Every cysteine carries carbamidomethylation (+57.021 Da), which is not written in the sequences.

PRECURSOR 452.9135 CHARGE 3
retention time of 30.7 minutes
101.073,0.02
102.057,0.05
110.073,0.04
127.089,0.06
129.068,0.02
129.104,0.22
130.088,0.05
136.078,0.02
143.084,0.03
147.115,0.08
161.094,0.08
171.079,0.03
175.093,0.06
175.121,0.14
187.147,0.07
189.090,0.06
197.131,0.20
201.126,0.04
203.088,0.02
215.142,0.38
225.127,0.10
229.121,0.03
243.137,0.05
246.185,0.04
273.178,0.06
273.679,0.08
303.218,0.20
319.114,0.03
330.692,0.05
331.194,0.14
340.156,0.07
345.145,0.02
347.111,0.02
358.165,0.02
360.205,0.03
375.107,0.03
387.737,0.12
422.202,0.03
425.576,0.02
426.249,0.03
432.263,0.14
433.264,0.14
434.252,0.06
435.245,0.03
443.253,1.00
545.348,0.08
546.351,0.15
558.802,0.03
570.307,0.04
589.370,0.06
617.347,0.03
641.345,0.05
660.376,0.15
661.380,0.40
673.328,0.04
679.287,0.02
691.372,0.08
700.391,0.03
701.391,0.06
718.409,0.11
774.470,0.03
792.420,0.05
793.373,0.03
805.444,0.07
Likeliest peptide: QLLTHM[+15.9949]SGIQGR
Conf.: very likely, 85%
PTMs: oxidation on M6 | Calculated monoisotopic mass: 1355.6980 Da | Intensity explained: 6% | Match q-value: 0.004 | Source protein: Serine hydrolase (RAK27_01975, A0AAW9JZ55) | Location: 190-201 | Taxon: Carnobacterium maltaromaticum | Neutral mass: 1355.719 Da | Order taken from the database: Q1-M6, S7-I9, Q10-G11
Fragment assignments:
101.073,0.02 <a1>
102.057,0.05 <n/a>
110.073,0.04 <H immonium>
127.089,0.06 <n/a>
129.068,0.02 <n/a>
129.104,0.22 <n/a>
130.088,0.05 <n/a>
136.078,0.02 <n/a>
143.084,0.03 <n/a>
147.115,0.08 <n/a>
161.094,0.08 <n/a>
171.079,0.03 <n/a>
175.093,0.06 <n/a>
175.121,0.14 <y1>
187.147,0.07 <n/a>
189.090,0.06 <n/a>
197.131,0.20 <n/a>
201.126,0.04 <n/a>
203.088,0.02 <n/a>
215.142,0.38 <n/a>
225.127,0.10 <b2-NH3>
229.121,0.03 <n/a>
243.137,0.05 <n/a>
246.185,0.04 <n/a>
273.178,0.06 <n/a>
273.679,0.08 <n/a>
303.218,0.20 <n/a>
319.114,0.03 <n/a>
330.692,0.05 <n/a>
331.194,0.14 <n/a>
340.156,0.07 <n/a>
345.145,0.02 <n/a>
347.111,0.02 <n/a>
358.165,0.02 <n/a>
360.205,0.03 <y3>
375.107,0.03 <n/a>
387.737,0.12 <n/a>
422.202,0.03 <n/a>
425.576,0.02 <n/a>
426.249,0.03 <n/a>
432.263,0.14 <n/a>
433.264,0.14 <n/a>
434.252,0.06 <n/a>
435.245,0.03 <n/a>
443.253,1.00 <n/a>
545.348,0.08 <n/a>
546.351,0.15 <n/a>
558.802,0.03 <n/a>
570.307,0.04 <n/a>
589.370,0.06 <n/a>
617.347,0.03 <y6>
641.345,0.05 <n/a>
660.376,0.15 <n/a>
661.380,0.40 <n/a>
673.328,0.04 <n/a>
679.287,0.02 <n/a>
691.372,0.08 <n/a>
700.391,0.03 <n/a>
701.391,0.06 <n/a>
718.409,0.11 <n/a>
774.470,0.03 <n/a>
792.420,0.05 <n/a>
793.373,0.03 <n/a>
805.444,0.07 <n/a>

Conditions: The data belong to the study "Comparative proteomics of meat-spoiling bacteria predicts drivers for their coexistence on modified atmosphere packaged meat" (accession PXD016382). Protease: trypsin. How were the spectra acquired? On Q Exactive HF-X, using HCD.